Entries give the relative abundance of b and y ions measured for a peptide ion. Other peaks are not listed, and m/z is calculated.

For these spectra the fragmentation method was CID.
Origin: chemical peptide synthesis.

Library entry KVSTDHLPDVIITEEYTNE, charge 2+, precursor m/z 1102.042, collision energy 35
```
363.1510,14 y3
416.2504,9 b4
497.2536,5 b9²⁺
526.2144,136 y4
531.2773,96 b5
546.7878,13 b10²⁺
603.3299,46 b11²⁺
655.2570,115 y5
659.8719,25 b12²⁺
668.3362,126 b6
710.3958,79 b13²⁺
774.9171,77 b14²⁺
781.4203,1000 b7
784.2996,100 y6
839.4384,235 b15²⁺
878.4730,60 b8
885.3472,213 y7
894.4203,60 y15²⁺
920.9700,303 b16²⁺
971.4938,532 b17²⁺
988.4602,77 y17²⁺
993.5000,255 b9
998.4313,220 y8
1028.5153,750 b18²⁺
1037.9944,239 y18²⁺
1092.5684,408 b10
1111.5154,12 y9
1205.6525,625 b11
1210.5837,45 y10
1318.7366,832 b12
1325.6107,3 y11
1419.7842,220 b13
1422.6635,618 y12
1535.7476,84 y13
1548.8268,284 b14
1672.8065,119 y14
1677.8694,195 b15
1787.8334,8 y15
1840.9327,87 b16
1888.8811,21 y16
1941.9803,12 b17
1975.9131,16 y17
```

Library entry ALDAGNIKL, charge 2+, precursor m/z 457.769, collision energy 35
```
132.1019,20 y1
185.1284,266 b2
244.1656,2 y4²⁺
260.1969,142 y2
300.1554,154 b3
308.1949,1 y6²⁺
365.7083,24 y7²⁺
371.1925,96 b4
373.2809,28 y3
392.2216,190 b8²⁺
422.2504,50 y8²⁺
428.2140,22 b5
487.3239,25 y4
542.2569,25 b6
544.3453,199 y5
615.3824,184 y6
655.3409,205 b7
730.4094,1000 y7
783.4359,285 b8
843.4935,9 y8
```

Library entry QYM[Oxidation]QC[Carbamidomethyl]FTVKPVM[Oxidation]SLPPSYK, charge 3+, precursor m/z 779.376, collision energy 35
```
292.1292,27 b2
296.1605,4 y5²⁺
310.1761,37 y2
352.7025,18 y6²⁺
396.2185,27 y7²⁺
397.2082,30 y3
439.1646,61 b3
469.7362,108 y8²⁺
494.2609,67 y4
519.2704,74 y9²⁺
567.2231,111 b4
567.7968,521 y10²⁺
591.3137,1000 y5
631.8443,701 y11²⁺
650.2966,66 b10²⁺
681.3785,200 y12²⁺
699.8309,59 b11²⁺
704.3978,197 y6
727.2538,79 b5
731.9023,834 y13²⁺
773.3486,121 b12²⁺
791.4298,152 y7
805.4365,596 y14²⁺
873.4066,77 b14²⁺
874.3222,108 b6
885.4519,638 y15²⁺
921.9330,38 b15²⁺
938.4652,230 y8
970.4594,50 b16²⁺
975.3699,141 b7
1013.9754,41 b17²⁺
1022.9988,273 y17²⁺
1037.5336,56 y9
1074.4384,99 b8
1104.5305,46 y18²⁺
1134.5863,619 y10
1202.5333,54 b9
1262.6813,26 y11
1299.5861,24 b10
1361.7498,2 y12
1745.8059,1 b14
```

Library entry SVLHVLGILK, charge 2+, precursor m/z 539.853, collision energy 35
```
187.1077,71 b2
260.1969,68 y2
272.1969,1 y5²⁺
300.1918,29 b3
325.2052,1 b6²⁺
353.7159,1 b7²⁺
373.2809,19 y3
390.2605,513 y7²⁺
410.2580,13 b8²⁺
430.3024,139 y4
437.2507,124 b4
446.8026,1000 y8²⁺
466.8000,5 b9²⁺
496.3368,50 y9²⁺
536.3191,1 b5
543.3865,34 y5
642.4549,356 y6
649.4032,71 b6
706.4246,40 b7
779.5138,345 y7
819.5087,126 b8
892.5978,182 y8
932.5928,92 b9
```

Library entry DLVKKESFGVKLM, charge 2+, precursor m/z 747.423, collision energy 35
```
229.1183,49 b2
263.1424,17 y2
328.1867,43 b3
357.2133,3 b6²⁺
391.2175,120 y7²⁺
391.2374,120 y3
455.7388,4 y8²⁺
456.2816,10 b4
474.2635,8 b8²⁺
490.3058,12 y4
502.7742,27 b9²⁺
519.7863,15 y9²⁺
547.3272,42 y5
552.3084,32 b10²⁺
584.3766,148 b5
616.3559,336 b11²⁺
633.3679,127 y11²⁺
672.8979,1000 b12²⁺
689.9100,260 y12²⁺
694.3956,41 y6
713.4192,63 b6
781.4277,76 y7
800.4512,35 b7
910.4703,96 y8
947.5197,70 b8
1004.5411,38 b9
1038.5652,197 y9
1103.6095,300 b10
1166.6602,86 y10
1231.7045,28 b11
1265.7286,14 y11
1344.7886,2 b12
1378.8126,1 y12
```

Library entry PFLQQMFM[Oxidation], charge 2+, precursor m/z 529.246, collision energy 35
```
166.0532,324 y1
245.1284,36 b2
313.1216,1000 y2
358.2125,87 b3
444.1621,600 y3
486.2711,566 b4
572.2207,466 y4
614.3297,506 b5
700.2793,103 y5
745.3702,919 b6
813.3633,9 y6
892.4386,916 b7
960.4318,1 y7
```

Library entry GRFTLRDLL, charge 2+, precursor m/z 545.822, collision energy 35
```
214.1299,30 b2
245.1860,15 y2
288.1686,4 b5²⁺
315.2027,1 y5²⁺
360.2129,8 y3
361.1983,10 b3
366.2192,82 b6²⁺
423.7327,1000 b7²⁺
439.2607,7 y7²⁺
462.2459,24 b4
480.2747,137 b8²⁺
516.3140,53 y4
575.3300,46 b5
629.3981,36 y5
730.4457,66 y6
731.4311,18 b6
846.4581,22 b7
877.5142,151 y7
959.5421,26 b8
```

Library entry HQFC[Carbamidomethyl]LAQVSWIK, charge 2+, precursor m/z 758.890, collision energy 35
```
260.1969,47 y2
266.1248,156 b2
379.1761,19 b6²⁺
380.7213,4 y6²⁺
413.1932,58 b3
416.2398,1 y7²⁺
443.2054,22 b7²⁺
446.2762,76 y3
472.7818,17 y8²⁺
492.7396,28 b8²⁺
533.3082,256 y4
536.2557,26 b9²⁺
552.7972,13 y9²⁺
573.2238,51 b4
626.3314,11 y10²⁺
629.2953,65 b10²⁺
632.3766,132 y5
685.8373,167 b11²⁺
686.3079,167 b5
690.3607,134 y11²⁺
760.4352,1 y6
831.4723,243 y7
885.4036,112 b7
944.5564,145 y8
984.4720,219 b8
1071.5040,101 b9
1104.5870,275 y9
1251.6554,1000 y10
1257.5834,109 b10
1370.6674,124 b11
1379.7140,134 y11
```

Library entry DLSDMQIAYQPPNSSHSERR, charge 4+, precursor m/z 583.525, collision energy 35
```
166.1137,2 y2²⁺
175.1190,70 y1
183.1031,24 y4³⁺
228.7894,210 y5³⁺
229.1183,210 b2
274.1510,13 y4²⁺
316.1503,39 b3
331.2201,108 y2
342.6805,13 y5²⁺
357.1760,18 y9³⁺
386.1964,18 y6²⁺
389.5269,269 y10³⁺
431.1772,51 b4
432.2131,57 y11³⁺
460.2627,26 y3
486.5675,387 y12³⁺
486.7339,387 y8²⁺
510.2466,333 y13³⁺
535.2603,239 y9²⁺
547.2947,108 y4
562.2177,240 b5
590.6274,29 y15³⁺
634.3076,125 y16³⁺
647.8160,345 y11²⁺
672.6499,85 y17³⁺
684.3536,69 y5
690.2763,182 b6
719.6604,43 b19³⁺
729.3477,1000 y12²⁺
739.3553,33 y19³⁺
764.8662,508 y13²⁺
771.3856,30 y6
803.3604,192 b7
821.4083,161 y14²⁺
858.4177,46 y7
874.3975,291 b8
885.4375,33 y15²⁺
892.8990,4 b16²⁺
936.4150,7 b17²⁺
972.4606,7 y8
1000.9363,6 b18²⁺
1008.4713,2 y17²⁺
1037.4608,39 b9
1051.9873,5 y18²⁺
1069.5133,15 y9
1108.5293,4 y19²⁺
1165.5194,28 b10
1166.5662,28 y10
1294.6246,1 y11
```